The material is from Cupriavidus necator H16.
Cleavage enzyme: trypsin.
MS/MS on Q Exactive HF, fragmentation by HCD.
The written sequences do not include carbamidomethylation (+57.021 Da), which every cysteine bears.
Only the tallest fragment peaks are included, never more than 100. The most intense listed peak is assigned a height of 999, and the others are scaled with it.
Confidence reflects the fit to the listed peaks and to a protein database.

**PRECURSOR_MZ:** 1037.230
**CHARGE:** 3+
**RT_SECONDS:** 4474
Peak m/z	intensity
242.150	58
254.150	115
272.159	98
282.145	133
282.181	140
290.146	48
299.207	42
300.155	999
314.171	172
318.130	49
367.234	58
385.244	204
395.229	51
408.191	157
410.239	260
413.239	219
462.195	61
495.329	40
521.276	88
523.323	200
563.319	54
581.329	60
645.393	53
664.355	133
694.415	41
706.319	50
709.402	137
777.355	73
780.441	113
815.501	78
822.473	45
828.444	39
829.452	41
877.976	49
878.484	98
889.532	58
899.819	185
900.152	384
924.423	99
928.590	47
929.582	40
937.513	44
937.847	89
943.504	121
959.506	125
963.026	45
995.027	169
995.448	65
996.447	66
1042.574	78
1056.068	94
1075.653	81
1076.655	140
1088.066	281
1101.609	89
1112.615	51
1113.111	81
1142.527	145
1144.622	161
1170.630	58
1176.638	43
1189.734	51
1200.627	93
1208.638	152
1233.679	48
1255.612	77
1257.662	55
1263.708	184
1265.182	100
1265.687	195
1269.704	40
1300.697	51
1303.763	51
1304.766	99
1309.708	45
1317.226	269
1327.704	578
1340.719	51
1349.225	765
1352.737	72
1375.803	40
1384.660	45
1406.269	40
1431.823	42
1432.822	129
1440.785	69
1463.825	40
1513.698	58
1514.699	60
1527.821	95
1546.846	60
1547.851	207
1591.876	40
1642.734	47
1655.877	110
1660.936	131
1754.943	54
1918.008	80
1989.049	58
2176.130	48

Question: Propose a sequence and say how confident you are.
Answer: EGLLPALQLWAYVQSIPEPDRVIIGM[Oxidation]GK 99%

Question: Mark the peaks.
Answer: [(242.150, "internal-LQ"), (272.159, "a3+"), (282.145, "b3-H2O+"), (282.181, "internal-LPA"), (300.155, "b3+"), (385.244, "a4+"), (395.229, "b4-H2O+"), (408.191, "y4+"), (410.239, "internal-PALQ"), (413.239, "b4+"), (521.276, "y5+"), (523.323, "internal-PALQL"), (563.319, "b6-H2O+"), (581.329, "b6+"), (664.355, "y12++"), (694.415, "b7+"), (709.402, "internal-PALQLW"), (822.473, "b8+"), (828.444, "y15++"), (877.976, "y16++"), (878.484, "y16++ iso1"), (889.532, "y8+"), (937.513, "y25+++"), (937.847, "y25+++ iso1"), (959.506, "y17++"), (963.026, "y18-CH4SO++"), (995.027, "y18++"), (1056.068, "y19-CH4SO++"), (1088.066, "y19++"), (1101.609, "y10+"), (1176.638, "y21-CH4SO++"), (1208.638, "y21++"), (1263.708, "y12-CH4SO+"), (1265.182, "y22++"), (1265.687, "y22++ iso1"), (1300.697, "y23++"), (1317.226, "y24-CH4SO++"), (1327.704, "y12+"), (1340.719, "y24-NH3++"), (1349.225, "y24++"), (1440.785, "y13+"), (1463.825, "y14-CH4SO+"), (1527.821, "y14+"), (1591.876, "y15-CH4SO+"), (1655.877, "y15+"), (1754.943, "y16+"), (1918.008, "y17+"), (1989.049, "y18+")]
Apparently also in the isolation window: LAEVIDGADIFLGLSAAGVLK/2 at m/z 1036.59, with b3+ 314.171, y7+ 645.393, y9+ 815.501, y11+ 1075.653, y13+ 1303.763, y15+ 1431.823, y16+ 1546.846